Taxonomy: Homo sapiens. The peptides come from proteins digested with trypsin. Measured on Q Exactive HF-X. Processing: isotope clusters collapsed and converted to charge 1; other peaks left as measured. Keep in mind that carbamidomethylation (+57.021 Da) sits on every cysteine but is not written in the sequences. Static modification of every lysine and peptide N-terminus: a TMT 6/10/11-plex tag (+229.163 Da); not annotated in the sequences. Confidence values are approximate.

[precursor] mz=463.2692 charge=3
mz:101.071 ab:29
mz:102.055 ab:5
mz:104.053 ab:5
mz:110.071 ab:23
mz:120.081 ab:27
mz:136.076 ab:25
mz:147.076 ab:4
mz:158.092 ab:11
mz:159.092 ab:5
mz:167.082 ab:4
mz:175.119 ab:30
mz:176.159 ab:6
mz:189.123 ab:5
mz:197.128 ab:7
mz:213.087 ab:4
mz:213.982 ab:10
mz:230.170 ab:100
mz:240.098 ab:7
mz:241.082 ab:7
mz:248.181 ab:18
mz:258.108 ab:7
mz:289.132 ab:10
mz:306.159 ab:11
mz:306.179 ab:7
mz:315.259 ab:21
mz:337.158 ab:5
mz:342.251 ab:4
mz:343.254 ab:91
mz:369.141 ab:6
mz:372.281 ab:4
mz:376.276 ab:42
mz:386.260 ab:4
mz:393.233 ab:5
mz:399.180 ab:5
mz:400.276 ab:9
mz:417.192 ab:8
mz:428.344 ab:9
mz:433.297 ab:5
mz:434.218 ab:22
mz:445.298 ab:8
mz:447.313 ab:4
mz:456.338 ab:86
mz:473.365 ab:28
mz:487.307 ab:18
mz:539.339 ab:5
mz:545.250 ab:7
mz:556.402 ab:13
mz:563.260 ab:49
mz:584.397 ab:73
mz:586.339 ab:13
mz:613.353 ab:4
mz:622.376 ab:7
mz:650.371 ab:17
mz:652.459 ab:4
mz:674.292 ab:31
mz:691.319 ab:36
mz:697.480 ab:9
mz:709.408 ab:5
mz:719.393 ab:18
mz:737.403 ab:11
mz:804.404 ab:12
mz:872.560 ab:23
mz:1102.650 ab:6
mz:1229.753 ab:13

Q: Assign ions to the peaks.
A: 175.119 -> y1, 306.159 -> y2, 434.218 -> y3, 563.260 -> y4, 691.319 -> y5, 804.404 -> y6, 343.254 -> b1, 456.338 -> b2, 584.397 -> b3, 697.480 -> b4, 158.092 -> y1-NH3, 289.132 -> y2-NH3, 417.192 -> y3-NH3, 545.250 -> y4-H2O, 674.292 -> y5-NH3, 337.158 -> y5-H2O²⁺, 315.259 -> a1, 428.344 -> a2, 556.402 -> a3, 240.098 -> internal QE-H2O, 258.108 -> internal QE, 101.071 -> imm. Q, 102.055 -> imm. E, 104.053 -> imm. M, 230.170 -> whole tag

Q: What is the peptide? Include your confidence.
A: LLQLQEQMR
Confidence: confident
Alternative assignments: n/a

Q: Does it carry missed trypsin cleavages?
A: No, none.

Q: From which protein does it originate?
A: Desmoplakin (DSP, P15924), residues 142 to 150.